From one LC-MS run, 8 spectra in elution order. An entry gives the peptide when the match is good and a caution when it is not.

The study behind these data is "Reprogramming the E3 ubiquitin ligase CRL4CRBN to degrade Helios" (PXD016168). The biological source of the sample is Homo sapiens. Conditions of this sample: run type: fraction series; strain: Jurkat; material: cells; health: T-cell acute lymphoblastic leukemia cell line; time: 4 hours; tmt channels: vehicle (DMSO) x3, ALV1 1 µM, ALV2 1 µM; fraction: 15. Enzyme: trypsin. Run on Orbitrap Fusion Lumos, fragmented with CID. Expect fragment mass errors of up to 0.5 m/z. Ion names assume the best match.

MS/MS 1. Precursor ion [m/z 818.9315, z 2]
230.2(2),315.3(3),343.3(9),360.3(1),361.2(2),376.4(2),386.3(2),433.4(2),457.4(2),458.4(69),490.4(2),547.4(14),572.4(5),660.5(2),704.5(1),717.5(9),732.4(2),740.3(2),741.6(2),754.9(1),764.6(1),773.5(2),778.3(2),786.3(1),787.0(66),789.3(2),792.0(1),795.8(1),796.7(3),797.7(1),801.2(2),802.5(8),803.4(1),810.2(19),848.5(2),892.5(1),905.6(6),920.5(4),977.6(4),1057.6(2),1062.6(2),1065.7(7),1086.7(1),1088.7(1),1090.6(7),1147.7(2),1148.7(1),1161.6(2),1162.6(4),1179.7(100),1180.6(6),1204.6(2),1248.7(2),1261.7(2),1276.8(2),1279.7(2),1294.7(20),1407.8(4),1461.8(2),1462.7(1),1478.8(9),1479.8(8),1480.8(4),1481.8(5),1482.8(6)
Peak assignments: 315.3 = a1; 343.3 = b1; 433.4 = y2; 458.4 = b2; 490.4 = y3; 547.4 = y4; 572.4 = b3; 660.5 = y5; 717.5 = y6; 732.4 = b4; 810.2 = parent-H2O^2+; 905.6 = y8; 920.5 = b6; 977.6 = b7; 1065.7 = y9; 1090.6 = b8; 1147.7 = b9; 1148.7 = b9 isotope; 1162.6 = y10-NH3; 1179.7 = y10; 1180.6 = y10 isotope; 1204.6 = b10; 1294.7 = y11
Top candidate: (tmt)-LN(deam)NC(cam)GMGIGGGK(tmt)
Assignment confidence: 0.55
Other possibilities: (tmt)-LNN(deam)C(cam)GMGIGGGK(tmt) [0.40]

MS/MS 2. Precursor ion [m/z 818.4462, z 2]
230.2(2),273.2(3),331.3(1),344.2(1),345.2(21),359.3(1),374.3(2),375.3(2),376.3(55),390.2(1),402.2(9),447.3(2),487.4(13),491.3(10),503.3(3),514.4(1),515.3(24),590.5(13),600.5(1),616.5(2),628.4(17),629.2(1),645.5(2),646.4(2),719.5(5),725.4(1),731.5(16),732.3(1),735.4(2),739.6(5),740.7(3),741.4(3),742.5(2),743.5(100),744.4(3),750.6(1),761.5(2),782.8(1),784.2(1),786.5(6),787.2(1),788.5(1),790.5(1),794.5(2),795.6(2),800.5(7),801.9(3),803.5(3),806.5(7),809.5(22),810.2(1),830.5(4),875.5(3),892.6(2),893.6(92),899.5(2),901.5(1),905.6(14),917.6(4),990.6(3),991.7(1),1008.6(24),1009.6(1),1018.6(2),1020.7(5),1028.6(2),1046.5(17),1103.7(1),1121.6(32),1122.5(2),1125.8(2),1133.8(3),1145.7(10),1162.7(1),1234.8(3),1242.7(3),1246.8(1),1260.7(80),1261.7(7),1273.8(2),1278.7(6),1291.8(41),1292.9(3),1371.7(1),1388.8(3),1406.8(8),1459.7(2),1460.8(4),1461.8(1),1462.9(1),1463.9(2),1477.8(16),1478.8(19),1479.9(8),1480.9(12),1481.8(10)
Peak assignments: 345.2 = b1; 376.3 = y1; 402.2 = b2; 487.4 = a3; 491.3 = y2; 515.3 = b3; 590.5 = y3; 628.4 = b4; 629.2 = b4 isotope; 646.4 = y10^2+; 719.5 = y4; 743.5 = b5; 744.4 = b5 isotope; 806.5 = y5; 809.5 = parent-H2O^2+; 830.5 = b6; 875.5 = y6-H2O; 893.6 = y6; 917.6 = b7; 990.6 = y7-H2O; 991.7 = y7-H2O isotope; 1008.6 = y7; 1009.6 = y7 isotope; 1046.5 = b8; 1121.6 = y8; 1122.5 = y8 isotope; 1145.7 = b9; 1234.8 = y9; 1242.7 = b10-H2O; 1260.7 = b10; 1261.7 = b10 isotope; 1273.8 = y10-H2O; 1291.8 = y10; 1292.9 = y10 isotope
Top candidate: (tmt)-N(deam)GILDSSEVDK(tmt)
Assignment confidence: 0.99
PTMs: a TMT 6/10/11-plex tag on the N-terminus, deamidation on N1 and a TMT 6/10/11-plex tag on K11; Explained intensity: 74%

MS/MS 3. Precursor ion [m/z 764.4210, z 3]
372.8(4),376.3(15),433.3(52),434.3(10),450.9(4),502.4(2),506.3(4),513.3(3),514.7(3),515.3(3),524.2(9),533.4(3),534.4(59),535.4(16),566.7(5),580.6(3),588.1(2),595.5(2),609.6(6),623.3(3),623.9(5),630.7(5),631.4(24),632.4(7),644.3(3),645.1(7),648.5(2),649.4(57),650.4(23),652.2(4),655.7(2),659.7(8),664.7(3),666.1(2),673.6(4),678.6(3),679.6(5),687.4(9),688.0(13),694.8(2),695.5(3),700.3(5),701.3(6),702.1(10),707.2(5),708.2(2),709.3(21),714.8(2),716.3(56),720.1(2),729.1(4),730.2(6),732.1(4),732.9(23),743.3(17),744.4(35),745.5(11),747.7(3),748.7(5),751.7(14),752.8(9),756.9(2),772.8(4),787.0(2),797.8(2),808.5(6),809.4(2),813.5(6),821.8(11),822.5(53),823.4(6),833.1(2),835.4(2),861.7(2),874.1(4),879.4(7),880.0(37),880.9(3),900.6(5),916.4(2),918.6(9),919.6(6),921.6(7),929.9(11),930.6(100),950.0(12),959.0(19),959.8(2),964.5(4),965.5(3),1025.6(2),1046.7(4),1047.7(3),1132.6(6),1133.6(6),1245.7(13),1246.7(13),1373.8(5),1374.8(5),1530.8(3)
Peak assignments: 376.3 = y1; 433.3 = y2; 434.3 = y2 isotope; 524.2 = y8^2+; 534.4 = y3; 535.4 = y3 isotope; 631.4 = y4-H2O; 649.4 = y4; 650.4 = y4 isotope; 687.4 = b13^2+; 716.3 = b14^2+; 729.1 = y12^2+; 821.8 = b16^2+; 833.1 = y14^2+; 861.7 = y6; 900.6 = y7-H2O; 918.6 = y7; 919.6 = y7 isotope; 929.9 = b18^2+; 950.0 = b19-NH3^2+ or b19-H2O^2+; 959.0 = b19^2+; 964.5 = b9; 965.5 = b9 isotope; 1046.7 = y8; 1047.7 = y8 isotope; 1132.6 = b11; 1245.7 = b12; 1373.8 = b13
Top candidate: LEAELAAHEPAIQGVLDTGK(tmt)
Assignment confidence: 0.99
PTMs: a TMT 6/10/11-plex tag on K20; Explained intensity: 43%

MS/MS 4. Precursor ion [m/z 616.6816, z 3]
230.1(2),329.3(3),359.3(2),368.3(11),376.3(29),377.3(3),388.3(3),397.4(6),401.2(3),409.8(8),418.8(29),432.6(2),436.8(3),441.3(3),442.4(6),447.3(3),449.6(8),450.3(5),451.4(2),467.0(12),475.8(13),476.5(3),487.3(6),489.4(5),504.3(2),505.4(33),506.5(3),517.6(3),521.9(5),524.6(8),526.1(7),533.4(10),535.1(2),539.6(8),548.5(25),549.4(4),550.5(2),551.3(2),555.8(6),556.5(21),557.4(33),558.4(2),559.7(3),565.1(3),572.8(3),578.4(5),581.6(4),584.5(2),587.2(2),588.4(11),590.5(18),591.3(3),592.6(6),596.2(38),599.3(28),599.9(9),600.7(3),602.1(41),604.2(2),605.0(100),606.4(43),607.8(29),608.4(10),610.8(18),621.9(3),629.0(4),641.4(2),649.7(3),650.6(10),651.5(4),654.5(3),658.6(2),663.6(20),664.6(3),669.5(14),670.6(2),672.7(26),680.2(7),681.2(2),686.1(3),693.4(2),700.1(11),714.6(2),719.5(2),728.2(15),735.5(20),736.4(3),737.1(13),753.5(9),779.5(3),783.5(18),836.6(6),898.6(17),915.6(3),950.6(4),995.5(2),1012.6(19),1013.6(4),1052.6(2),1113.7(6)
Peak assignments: no ion series assigned
Top candidate: no peptide assigned

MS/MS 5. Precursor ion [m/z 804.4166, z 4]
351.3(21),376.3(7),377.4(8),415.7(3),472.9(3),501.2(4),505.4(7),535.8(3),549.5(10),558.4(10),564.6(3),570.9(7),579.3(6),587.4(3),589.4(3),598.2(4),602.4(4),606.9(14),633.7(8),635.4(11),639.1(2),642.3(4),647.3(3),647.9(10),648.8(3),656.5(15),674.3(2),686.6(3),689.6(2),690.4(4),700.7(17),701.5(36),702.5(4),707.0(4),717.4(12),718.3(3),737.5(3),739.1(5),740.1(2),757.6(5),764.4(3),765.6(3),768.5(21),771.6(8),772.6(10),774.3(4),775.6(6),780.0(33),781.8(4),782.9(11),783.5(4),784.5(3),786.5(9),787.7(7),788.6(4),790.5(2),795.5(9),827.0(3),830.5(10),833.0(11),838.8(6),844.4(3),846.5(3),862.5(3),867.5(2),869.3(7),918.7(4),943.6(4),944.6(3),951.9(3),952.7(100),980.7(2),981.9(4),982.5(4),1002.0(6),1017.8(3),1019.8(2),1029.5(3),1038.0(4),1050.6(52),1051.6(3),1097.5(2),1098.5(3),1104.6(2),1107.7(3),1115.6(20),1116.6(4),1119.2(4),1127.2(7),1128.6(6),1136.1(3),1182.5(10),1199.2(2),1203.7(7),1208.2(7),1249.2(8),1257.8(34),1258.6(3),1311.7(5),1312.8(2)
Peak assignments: 351.3 = y4^2+; 376.3 = y1; 505.4 = y2; 558.4 = b8^2+; 589.4 = b3; 606.9 = b9^2+; 635.4 = y15^3+; 656.5 = b10^2+; 701.5 = y4; 702.5 = y4 isotope; 717.4 = b4; 718.3 = b4 isotope; 830.5 = b5; 952.7 = y15^2+; 1050.6 = y17^2+; 1115.6 = b8; 1116.6 = b8 isotope; 1257.8 = b21^2+; 1311.7 = b10; 1312.8 = b10 isotope
Top candidate: (tmt)-ETEQINGNPVPDEN(deam)GHIPGWVPVEK(tmt)
Assignment confidence: 0.90
PTMs: a TMT 6/10/11-plex tag on the N-terminus, deamidation on N14 and a TMT 6/10/11-plex tag on K25; Explained intensity: 46%

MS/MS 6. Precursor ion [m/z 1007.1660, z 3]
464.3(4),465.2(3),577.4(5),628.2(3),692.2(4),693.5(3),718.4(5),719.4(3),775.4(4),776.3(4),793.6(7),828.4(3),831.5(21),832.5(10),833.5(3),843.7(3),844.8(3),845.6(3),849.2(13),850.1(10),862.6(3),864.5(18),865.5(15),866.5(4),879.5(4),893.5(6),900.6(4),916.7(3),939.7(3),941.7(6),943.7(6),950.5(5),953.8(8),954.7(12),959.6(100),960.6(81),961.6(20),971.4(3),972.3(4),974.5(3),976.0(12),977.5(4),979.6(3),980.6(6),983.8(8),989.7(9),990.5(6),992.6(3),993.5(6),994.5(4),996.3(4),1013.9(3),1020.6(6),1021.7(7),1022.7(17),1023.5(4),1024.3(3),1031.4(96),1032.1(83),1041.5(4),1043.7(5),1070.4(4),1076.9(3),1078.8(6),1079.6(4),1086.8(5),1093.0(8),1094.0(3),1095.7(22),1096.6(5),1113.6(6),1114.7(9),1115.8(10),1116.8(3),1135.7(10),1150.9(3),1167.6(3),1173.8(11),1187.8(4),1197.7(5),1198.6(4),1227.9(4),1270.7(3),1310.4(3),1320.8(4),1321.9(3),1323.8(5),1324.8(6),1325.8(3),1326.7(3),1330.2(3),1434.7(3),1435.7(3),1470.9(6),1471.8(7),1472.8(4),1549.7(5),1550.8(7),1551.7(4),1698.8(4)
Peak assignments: 464.3 = y4; 577.4 = y5; 831.5 = b6; 832.5 = b6 isotope; 849.2 = y16^2+; 864.5 = y8; 959.6 = b7; 1020.6 = y10; 1031.4 = y20^2+; 1113.6 = b9; 1135.7 = y11; 1470.9 = b12; 1549.7 = y15; 1698.8 = b14
Top candidate: (tmt)-SGTQDIQPGPLFNNN(deam)ADGVATDITSTR
Assignment confidence: 0.55
Other possibilities: (tmt)-SGTQDIQPGPLFNN(deam)NADGVATDITSTR [0.25]; (tmt)-SGTQDIQPGPLFN(deam)NNADGVATDITSTR [0.15]

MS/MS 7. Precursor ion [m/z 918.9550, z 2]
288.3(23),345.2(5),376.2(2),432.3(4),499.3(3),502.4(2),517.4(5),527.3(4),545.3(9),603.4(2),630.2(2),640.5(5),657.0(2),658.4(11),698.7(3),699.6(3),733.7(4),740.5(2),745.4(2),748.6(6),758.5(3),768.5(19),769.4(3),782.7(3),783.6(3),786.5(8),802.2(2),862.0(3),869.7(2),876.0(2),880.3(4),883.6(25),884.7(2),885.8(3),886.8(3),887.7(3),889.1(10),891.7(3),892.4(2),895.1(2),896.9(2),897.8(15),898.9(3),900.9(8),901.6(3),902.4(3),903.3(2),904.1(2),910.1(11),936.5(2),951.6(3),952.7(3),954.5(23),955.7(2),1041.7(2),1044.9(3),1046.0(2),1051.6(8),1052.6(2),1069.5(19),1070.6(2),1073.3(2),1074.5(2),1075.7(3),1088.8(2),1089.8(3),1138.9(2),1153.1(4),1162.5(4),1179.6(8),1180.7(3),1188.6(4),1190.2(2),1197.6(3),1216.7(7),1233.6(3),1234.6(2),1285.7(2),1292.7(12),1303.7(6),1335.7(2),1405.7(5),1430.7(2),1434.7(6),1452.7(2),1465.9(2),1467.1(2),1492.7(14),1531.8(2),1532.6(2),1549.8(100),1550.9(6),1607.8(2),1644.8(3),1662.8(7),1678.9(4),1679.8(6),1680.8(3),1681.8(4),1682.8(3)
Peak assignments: 288.3 = y2; 345.2 = b1; 432.3 = b2; 527.3 = b3-H2O; 545.3 = b3; 640.5 = b4-H2O; 658.4 = b4; 758.5 = a5; 768.5 = b5-H2O or y6; 786.5 = b5; 883.6 = b6; 884.7 = b6 isotope; 910.1 = parent-H2O^2+; 936.5 = y8-H2O; 954.5 = y8; 955.7 = y8 isotope; 1069.5 = b8; 1070.6 = b8 isotope; 1162.5 = y10-NH3; 1179.6 = y10; 1180.7 = y10 isotope; 1188.6 = a9; 1216.7 = b9; 1285.7 = b10-H2O; 1292.7 = y11; 1303.7 = b10; 1405.7 = y12; 1434.7 = b11; 1492.7 = y13; 1531.8 = b12-H2O; 1532.6 = b12-H2O isotope; 1549.8 = b12; 1550.9 = b12 isotope; 1644.8 = b13-H2O; 1662.8 = b13
Top candidate: (tmt)-DSLLQD(-h2o)GEFSMDLR
Assignment confidence: 0.90
PTMs: a TMT 6/10/11-plex tag on the N-terminus and dehydration on D6; Explained intensity: 64%

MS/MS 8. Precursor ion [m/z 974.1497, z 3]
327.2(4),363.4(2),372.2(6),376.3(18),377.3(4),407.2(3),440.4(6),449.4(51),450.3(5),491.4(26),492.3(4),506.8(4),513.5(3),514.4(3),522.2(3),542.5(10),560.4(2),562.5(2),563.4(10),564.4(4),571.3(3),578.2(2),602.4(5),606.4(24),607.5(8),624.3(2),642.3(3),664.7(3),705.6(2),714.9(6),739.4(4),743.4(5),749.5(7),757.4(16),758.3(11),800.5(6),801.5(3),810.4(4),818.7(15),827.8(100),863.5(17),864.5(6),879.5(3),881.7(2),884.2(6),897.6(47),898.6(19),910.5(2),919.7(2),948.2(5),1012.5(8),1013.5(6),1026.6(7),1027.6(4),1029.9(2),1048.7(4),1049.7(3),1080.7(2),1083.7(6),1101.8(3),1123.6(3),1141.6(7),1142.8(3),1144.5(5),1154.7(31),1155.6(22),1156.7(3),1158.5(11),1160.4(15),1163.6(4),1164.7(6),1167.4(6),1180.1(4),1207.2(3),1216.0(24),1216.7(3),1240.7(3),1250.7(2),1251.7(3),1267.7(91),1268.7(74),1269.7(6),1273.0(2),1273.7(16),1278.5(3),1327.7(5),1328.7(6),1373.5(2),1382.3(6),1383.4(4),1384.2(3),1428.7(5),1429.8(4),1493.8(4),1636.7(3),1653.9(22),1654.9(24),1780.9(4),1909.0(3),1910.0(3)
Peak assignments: 372.2 = y4^2+; 376.3 = y1; 377.3 = y1 isotope; 449.4 = y6^2+; 491.4 = y2; 492.3 = y2 isotope; 506.8 = y7^2+; 542.5 = b7^2+; 563.4 = b3; 564.4 = b3 isotope; 571.3 = y8^2+; 606.4 = y3; 607.5 = y3 isotope; 714.9 = y10^2+; 743.4 = y4; 749.5 = b4; 800.5 = y5; 801.5 = y5 isotope; 818.7 = y12-H2O^2+ or y19-H2O^3+; 827.8 = y12^2+; 863.5 = b5; 864.5 = b5 isotope; 879.5 = y6-H2O; 884.2 = y13^2+; 897.6 = y6; 898.6 = y6 isotope; 919.7 = y14^2+; 948.2 = y15^2+; 1012.5 = y7; 1013.5 = y7 isotope; 1026.6 = b6; 1027.6 = b6 isotope; 1083.7 = b7; 1123.6 = y8-H2O; 1141.6 = y8; 1142.8 = y8 isotope; 1154.7 = b8; 1155.6 = b8 isotope; 1158.5 = b18^2+; 1216.0 = b19^2+; 1250.7 = b9-NH3; 1267.7 = b9; 1268.7 = b9 isotope; 1327.7 = y9; 1428.7 = y10; 1429.8 = y10 isotope; 1653.9 = y12; 1654.9 = y12 isotope; 1909.0 = b14; 1910.0 = b14 isotope
Top candidate: (tmt)-GYIWNYGAIPQTWEDPGHN(deam)DK(tmt)
Assignment confidence: 0.98
PTMs: a TMT 6/10/11-plex tag on the N-terminus, deamidation on N19 and a TMT 6/10/11-plex tag on K21; Explained intensity: 78%